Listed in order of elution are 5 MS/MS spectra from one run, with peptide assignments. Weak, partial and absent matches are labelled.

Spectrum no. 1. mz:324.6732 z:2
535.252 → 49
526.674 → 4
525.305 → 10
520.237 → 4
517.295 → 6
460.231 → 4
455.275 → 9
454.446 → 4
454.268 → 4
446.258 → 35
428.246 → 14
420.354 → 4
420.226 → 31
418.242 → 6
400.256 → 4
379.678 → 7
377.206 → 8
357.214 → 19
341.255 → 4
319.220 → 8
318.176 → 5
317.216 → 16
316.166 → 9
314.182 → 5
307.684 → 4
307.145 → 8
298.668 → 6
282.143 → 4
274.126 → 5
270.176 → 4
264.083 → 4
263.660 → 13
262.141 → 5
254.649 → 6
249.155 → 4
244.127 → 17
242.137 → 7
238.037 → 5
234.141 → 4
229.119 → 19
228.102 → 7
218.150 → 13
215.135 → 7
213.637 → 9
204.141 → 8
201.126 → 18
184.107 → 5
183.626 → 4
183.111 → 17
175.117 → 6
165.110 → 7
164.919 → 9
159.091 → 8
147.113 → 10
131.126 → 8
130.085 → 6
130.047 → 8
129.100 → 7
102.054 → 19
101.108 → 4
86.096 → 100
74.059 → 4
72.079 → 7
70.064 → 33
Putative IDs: unidentified
A peptide near this m/z would explain some peaks: DKIPAEVAK, 3+, precursor 324.19. Ions: y1 147.113, y2 218.150, b2 244.127, y3 317.216, b3 357.214, y4 446.258, b4 454.268, y5 517.295, b5 525.305

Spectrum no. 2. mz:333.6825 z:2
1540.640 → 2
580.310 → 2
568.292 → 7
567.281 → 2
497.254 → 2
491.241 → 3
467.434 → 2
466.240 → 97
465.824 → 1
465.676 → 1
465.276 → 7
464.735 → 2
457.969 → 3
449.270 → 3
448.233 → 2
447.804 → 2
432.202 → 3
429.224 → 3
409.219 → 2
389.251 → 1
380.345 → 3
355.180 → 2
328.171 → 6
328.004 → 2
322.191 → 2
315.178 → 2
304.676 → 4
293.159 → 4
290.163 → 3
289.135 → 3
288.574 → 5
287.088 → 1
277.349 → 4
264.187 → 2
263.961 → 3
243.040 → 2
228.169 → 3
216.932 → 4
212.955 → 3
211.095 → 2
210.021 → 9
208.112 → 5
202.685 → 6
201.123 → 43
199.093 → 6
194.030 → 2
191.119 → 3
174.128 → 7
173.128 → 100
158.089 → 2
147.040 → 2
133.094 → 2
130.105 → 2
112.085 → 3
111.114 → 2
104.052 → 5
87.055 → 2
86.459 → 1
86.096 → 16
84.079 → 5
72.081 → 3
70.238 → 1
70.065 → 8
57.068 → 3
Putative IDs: unknown

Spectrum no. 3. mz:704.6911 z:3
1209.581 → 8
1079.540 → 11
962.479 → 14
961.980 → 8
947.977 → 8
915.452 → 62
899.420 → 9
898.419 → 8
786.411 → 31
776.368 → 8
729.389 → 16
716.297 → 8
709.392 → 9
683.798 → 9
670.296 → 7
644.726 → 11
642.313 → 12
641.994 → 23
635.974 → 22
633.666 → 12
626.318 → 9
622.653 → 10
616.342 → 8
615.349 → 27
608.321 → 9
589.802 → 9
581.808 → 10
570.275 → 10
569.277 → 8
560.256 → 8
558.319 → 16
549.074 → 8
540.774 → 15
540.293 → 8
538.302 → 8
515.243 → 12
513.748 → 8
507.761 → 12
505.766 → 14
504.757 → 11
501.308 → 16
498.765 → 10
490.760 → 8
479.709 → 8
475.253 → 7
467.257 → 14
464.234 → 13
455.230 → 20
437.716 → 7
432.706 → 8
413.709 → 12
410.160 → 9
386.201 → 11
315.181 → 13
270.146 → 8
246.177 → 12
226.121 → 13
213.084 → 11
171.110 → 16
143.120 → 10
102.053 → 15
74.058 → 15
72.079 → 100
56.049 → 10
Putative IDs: no reliable match

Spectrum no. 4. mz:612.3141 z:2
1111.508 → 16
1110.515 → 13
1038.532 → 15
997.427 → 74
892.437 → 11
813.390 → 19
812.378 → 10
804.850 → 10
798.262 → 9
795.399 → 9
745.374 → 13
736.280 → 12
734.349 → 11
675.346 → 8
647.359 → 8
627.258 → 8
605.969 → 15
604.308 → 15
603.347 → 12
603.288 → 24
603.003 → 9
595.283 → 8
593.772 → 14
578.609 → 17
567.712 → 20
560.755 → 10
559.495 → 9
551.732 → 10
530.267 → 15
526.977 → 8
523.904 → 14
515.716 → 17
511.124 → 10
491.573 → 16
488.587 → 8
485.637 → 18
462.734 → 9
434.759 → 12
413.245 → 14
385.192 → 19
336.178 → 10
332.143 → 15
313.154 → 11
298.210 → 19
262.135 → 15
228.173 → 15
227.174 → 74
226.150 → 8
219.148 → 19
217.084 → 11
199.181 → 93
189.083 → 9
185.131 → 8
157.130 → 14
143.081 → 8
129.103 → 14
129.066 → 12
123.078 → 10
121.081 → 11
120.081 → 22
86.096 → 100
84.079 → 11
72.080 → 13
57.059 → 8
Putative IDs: no confident match

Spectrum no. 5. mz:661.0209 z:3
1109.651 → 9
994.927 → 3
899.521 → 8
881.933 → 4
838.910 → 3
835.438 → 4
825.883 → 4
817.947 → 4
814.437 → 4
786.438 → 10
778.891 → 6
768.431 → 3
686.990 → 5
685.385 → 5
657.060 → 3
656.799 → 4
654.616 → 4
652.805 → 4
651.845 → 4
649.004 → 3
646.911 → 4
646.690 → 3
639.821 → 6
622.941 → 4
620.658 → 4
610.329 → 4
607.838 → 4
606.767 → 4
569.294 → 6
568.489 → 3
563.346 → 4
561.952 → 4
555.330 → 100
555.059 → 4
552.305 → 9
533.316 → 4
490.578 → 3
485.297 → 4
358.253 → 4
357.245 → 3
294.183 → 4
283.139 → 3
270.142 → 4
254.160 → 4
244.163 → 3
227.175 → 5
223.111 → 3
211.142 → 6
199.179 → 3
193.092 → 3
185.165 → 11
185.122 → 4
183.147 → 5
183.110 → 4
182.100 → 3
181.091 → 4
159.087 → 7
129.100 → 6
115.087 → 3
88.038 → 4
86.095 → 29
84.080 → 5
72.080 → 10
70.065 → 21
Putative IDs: no confident match

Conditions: The sample under study is from Morus alba. Sample details: material: suspension culture cells; extract: total protein, phenol extraction, tryptic digest. Cleavage enzyme: trypsin. The peptide ions were fragmented by CID; the mass spectrometer was 6550 iFunnel Q-TOF LC/MS.